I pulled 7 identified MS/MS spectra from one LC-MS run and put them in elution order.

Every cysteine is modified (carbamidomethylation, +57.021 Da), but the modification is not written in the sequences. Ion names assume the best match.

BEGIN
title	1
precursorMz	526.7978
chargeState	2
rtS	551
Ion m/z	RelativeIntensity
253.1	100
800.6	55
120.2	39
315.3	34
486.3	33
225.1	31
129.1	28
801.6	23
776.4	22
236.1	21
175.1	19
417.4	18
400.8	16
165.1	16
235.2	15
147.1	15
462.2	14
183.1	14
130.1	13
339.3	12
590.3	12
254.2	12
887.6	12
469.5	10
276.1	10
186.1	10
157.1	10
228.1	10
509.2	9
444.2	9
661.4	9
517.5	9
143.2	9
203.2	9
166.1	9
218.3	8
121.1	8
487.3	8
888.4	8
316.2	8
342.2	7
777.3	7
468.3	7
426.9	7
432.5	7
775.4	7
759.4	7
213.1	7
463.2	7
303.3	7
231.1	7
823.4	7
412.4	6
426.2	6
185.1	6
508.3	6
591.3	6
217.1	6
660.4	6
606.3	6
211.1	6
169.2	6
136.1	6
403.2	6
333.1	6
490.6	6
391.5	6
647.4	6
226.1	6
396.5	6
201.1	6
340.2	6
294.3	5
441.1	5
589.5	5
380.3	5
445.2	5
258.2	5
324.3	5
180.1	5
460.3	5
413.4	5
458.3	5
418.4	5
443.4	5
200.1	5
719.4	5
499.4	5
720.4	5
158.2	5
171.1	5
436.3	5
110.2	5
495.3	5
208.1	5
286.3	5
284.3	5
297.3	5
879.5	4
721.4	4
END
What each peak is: 147.1 [y1 +K], 315.3 [y3 +PA], 462.2 [y4 +F], 590.3 [y5 +K], 800.6 [y7 +PI], 400.8 [y7++], 469.5 [y8++ +H], 253.1 [b2 +DH], 591.3 [b5 +PIK], 129.1 [y1-H2O], 200.1 [y2-H2O], 201.1 [y2-NH3], 225.1 [a2], 120.2 [immonium F], 801.6 [y7 isotope]
Call: DHPIKFPAK (confident, 99%)
Elemental formula: C50H77N13O12
Error: -0.4 ppm

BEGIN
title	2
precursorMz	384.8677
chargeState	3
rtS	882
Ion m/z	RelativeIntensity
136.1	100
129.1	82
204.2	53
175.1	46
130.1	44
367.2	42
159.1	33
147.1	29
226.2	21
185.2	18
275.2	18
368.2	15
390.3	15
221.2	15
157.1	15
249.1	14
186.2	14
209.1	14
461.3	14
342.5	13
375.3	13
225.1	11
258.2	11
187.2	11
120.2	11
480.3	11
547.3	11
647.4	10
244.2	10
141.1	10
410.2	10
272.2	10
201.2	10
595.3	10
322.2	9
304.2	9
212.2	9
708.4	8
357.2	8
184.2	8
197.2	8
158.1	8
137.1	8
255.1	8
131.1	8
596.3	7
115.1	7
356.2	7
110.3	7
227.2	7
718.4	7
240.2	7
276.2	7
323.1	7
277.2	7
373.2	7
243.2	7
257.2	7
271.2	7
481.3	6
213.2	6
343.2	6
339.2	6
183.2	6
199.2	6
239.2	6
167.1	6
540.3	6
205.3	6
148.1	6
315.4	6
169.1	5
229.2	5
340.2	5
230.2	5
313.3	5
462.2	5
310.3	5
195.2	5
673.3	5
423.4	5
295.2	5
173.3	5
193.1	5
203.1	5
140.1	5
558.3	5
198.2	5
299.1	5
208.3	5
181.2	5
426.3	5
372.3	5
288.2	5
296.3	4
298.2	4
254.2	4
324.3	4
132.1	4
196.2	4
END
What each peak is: 147.1 [y1 +K], 204.2 [y2 +G], 367.2 [y3 +Y], 184.2 [y3++], 480.3 [y4 +L], 595.3 [y5 +D], 708.4 [y6 +L], 203.1 [b2 +DS], 159.1 [b3++ +N], 558.3 [b5 +KL], 673.3 [b6 +D], 129.1 [y1-H2O], 175.1 [a2], 136.1 [immonium Y], 368.2 [y3 isotope]
Call: DSNKLDLYGK (confident, 99%)
Elemental formula: C50H81N13O18
Error: -0.9 ppm

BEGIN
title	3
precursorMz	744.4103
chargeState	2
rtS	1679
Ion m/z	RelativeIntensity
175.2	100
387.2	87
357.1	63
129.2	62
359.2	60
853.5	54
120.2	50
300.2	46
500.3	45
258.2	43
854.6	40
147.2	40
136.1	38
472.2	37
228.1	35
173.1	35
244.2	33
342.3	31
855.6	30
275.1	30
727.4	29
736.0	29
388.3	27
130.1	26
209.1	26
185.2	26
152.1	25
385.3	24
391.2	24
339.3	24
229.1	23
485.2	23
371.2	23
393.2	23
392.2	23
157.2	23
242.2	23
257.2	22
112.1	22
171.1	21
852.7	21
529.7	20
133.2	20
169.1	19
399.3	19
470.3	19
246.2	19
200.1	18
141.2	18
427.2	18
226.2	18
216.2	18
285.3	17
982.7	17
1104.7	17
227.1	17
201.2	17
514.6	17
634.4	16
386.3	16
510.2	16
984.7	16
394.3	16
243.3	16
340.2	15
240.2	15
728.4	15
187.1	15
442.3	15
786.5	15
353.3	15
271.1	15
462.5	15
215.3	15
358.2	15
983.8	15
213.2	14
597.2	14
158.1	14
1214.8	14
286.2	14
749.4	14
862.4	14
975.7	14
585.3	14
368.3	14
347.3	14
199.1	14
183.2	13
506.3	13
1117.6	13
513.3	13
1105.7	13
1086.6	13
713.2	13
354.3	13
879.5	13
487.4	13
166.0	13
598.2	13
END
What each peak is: 175.2 [y1 +R], 506.3 [y4 +ETT], 634.4 [y5 +K], 749.4 [y6 +D], 862.4 [y7 +L], 975.7 [y8 +L], 1104.7 [y9 +E], 228.1 [b2 +LN], 285.3 [b3 +G], 513.3 [b5 +VE], 982.7 [b9], 157.2 [y1-H2O], 200.1 [a2], 257.2 [a3], 1105.7 [y9 isotope]
Call: LNGVELLDKETTR (confident, 99%)
Elemental formula: C63H110N18O23
Error: +4.7 ppm

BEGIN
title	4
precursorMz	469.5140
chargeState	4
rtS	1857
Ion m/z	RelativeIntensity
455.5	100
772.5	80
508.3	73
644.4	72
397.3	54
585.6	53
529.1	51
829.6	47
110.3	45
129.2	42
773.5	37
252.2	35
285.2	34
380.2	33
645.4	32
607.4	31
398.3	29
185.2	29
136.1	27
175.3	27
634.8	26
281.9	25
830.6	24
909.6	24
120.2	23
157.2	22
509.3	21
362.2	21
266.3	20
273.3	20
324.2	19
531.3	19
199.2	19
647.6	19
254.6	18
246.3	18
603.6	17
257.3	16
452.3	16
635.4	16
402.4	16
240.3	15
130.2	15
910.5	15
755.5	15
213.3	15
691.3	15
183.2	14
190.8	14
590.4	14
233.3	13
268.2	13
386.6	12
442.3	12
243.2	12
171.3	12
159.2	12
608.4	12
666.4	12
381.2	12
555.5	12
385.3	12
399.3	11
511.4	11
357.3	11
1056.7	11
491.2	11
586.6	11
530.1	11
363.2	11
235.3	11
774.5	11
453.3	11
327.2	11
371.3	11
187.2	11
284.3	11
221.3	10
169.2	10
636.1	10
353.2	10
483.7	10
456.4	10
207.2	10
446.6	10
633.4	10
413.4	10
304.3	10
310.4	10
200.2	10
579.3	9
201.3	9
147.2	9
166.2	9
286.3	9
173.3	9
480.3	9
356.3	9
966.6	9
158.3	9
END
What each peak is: 175.3 [y1 +R], 402.4 [y3 +NL], 531.3 [y4 +E], 644.4 [y5 +L], 772.5 [y6 +K], 909.6 [y7 +H], 455.5 [y7++], 1056.7 [y8 +F], 529.1 [y8++], 585.6 [y9++ +L], 252.2 [b2 +HN], 380.2 [b3 +Q], 190.8 [b3++], 508.3 [b4 +Q], 607.4 [b5 +V], 966.6 [b8 +VLF], 483.7 [b8++], 157.2 [y1-H2O], 755.5 [y6-NH3], 362.2 [b3-H2O], 491.2 [b4-NH3], 304.3 [b5++ or y7+++], 110.3 [immonium H], 120.2 [immonium F], 381.2 [b3 isotope], 509.3 [b4 isotope], 608.4 [b5 isotope], 645.4 [y5 isotope], 773.5 [y6 isotope], 910.5 [y7 isotope]
Call: HNQQVVLFHKLENLR (confident, 99%)
Elemental formula: C84H135N27O22
Error: -0.3 ppm

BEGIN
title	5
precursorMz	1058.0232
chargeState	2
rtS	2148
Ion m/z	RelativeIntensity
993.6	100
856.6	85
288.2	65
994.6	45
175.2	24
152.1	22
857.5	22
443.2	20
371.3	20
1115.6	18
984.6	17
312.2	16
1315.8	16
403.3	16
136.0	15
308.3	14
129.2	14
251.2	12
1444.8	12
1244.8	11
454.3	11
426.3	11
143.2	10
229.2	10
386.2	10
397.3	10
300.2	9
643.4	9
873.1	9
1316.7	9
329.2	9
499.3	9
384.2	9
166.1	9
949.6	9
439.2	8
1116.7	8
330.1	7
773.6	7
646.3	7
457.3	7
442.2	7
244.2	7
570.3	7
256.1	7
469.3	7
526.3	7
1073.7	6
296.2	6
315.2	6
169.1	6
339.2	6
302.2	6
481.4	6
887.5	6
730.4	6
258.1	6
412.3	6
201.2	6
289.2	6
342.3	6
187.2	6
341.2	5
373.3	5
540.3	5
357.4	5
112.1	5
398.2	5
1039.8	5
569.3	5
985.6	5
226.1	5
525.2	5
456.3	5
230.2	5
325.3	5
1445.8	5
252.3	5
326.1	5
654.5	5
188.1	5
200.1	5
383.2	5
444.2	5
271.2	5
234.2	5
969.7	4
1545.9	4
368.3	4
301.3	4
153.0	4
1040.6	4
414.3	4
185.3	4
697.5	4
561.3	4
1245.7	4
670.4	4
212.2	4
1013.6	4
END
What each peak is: 175.2 [y1 +R], 288.2 [y2 +I], 403.3 [y3 +D], 646.3 [y5 +QD], 856.6 [y7 +PI], 984.6 [y8 +K], 1115.6 [y9 +M], 1244.8 [y10 +E], 1315.8 [y11 +A], 1444.8 [y12 +E], 1545.9 [y13 +T], 773.6 [y13++], 873.1 [y16++ +AGA], 143.2 [b2 +AA], 256.1 [b3 +L], 371.3 [b4 +D], 442.2 [b5 +A], 499.3 [b6 +G], 570.3 [b7 +A], 271.2 [y2-NH3], 386.2 [y3-NH3], 481.4 [b6-H2O], 414.3 [a5], 643.4 [a8], 857.5 [y7 isotope], 985.6 [y8 isotope], 1116.7 [y9 isotope], 1245.7 [y10 isotope], 1316.7 [y11 isotope], 1445.8 [y12 isotope]
Call: AALDAGATEAEMKPIQDDIR (confident, 99%)
Elemental formula: C88H147N25O33S
Error: +0.2 ppm

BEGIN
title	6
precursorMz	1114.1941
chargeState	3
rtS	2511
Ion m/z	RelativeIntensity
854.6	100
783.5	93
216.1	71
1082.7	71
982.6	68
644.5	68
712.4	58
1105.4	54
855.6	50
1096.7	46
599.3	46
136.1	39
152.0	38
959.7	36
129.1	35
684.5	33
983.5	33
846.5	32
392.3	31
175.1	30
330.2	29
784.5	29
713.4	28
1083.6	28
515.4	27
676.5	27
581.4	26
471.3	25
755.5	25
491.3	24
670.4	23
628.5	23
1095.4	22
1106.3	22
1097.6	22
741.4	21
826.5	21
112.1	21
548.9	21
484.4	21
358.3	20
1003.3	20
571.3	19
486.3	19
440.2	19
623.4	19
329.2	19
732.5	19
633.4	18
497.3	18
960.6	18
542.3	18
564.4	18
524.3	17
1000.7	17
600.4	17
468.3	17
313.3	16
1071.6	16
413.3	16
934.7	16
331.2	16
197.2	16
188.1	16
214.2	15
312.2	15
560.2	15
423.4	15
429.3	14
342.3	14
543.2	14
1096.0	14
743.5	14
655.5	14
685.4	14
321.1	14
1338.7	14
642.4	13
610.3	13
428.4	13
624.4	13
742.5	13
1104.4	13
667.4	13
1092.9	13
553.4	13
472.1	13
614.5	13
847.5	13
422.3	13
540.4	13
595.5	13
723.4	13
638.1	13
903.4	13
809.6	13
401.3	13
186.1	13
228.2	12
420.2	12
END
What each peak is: 175.1 [y1 +R], 420.2 [y3 +MN], 633.4 [y5 +NV], 732.5 [y6 +V], 846.5 [y7 +N], 959.7 [y8 +L], 1096.7 [y9 +H], 548.9 [y9++], 1338.7 [y12 +GGQ], 934.7 [y17++], 1003.3 [y18++ +H], 1071.6 [y19++ +H], 216.1 [b2 +TN], 329.2 [b3 +L], 188.1 [a2], 429.3 [a5], 136.1 [immonium Y], 847.5 [y7 isotope], 960.6 [y8 isotope], 1097.6 [y9 isotope]
Call: TNLAGLM(+15.99)DGYFHHEASIEGGQHLNVNVMNR (probable, 90%)
Elemental formula: C142H218N44O46S2
Error: +2.7 ppm

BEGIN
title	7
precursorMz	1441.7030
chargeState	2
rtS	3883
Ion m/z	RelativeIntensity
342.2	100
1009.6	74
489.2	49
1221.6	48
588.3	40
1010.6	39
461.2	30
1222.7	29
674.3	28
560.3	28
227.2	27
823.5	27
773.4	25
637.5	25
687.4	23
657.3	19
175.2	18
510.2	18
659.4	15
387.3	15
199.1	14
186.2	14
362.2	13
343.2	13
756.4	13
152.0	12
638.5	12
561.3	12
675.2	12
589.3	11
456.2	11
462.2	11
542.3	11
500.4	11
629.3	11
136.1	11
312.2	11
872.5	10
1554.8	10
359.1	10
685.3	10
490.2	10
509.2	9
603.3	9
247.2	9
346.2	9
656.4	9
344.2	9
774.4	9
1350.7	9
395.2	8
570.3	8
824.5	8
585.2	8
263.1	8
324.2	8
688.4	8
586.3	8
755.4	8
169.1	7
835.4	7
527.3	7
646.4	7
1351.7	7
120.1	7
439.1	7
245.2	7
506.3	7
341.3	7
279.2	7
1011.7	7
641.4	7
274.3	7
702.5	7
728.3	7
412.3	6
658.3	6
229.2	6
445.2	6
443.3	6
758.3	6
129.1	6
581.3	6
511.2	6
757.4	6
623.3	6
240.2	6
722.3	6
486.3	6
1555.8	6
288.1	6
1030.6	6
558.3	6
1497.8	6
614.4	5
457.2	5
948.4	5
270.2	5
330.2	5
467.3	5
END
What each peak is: 175.2 [y1 +R], 274.3 [y2 +V], 387.3 [y3 +L], 500.4 [y4 +I], 637.5 [y5 +H], 823.5 [y7 +GE], 1009.6 [y9 +GE], 1221.6 [y11 +PD], 1350.7 [y12 +E], 1497.8 [y13 +F], 1554.8 [y14 +G], 186.2 [b2 +AN], 412.3 [b4 +PE], 527.3 [b5 +D], 674.3 [b6 +F], 773.4 [b7 +V], 872.5 [b8 +V], 169.1 [b2-NH3], 395.2 [b4-NH3], 509.2 [b5-H2O], 510.2 [b5-NH3], 656.4 [b6-H2O], 657.3 [b6-NH3], 755.4 [b7-H2O], 756.4 [b7-NH3], 646.4 [a6], 120.1 [immonium F], 511.2 [b5-NH3 isotope], 638.5 [y5 isotope], 658.3 [b6-NH3 isotope], 675.2 [b6 isotope], 757.4 [b7-NH3 isotope], 774.4 [b7 isotope], 824.5 [y7 isotope], 1010.6 [y9 isotope], 1222.7 [y11 isotope], 1351.7 [y12 isotope], 1555.8 [y14 isotope]
Call: ANPEDFVVVEDLGFEPDGEGEHILVR (confident, 99%)
Elemental formula: C128H192N32O44
Error: +5.0 ppm

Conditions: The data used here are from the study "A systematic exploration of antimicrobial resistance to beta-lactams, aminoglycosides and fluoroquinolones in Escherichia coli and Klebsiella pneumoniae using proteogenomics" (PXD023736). Sample: Escherichia coli. Sample conditions: material: cell pellet; medium: Mueller-Hinton II broth; time: overnight culture. Enzyme: trypsin. Peptides were fragmented with HCD and the spectra were recorded on Orbitrap Fusion Lumos. Low-resolution MS/MS; allow 0.5 m/z on fragment masses.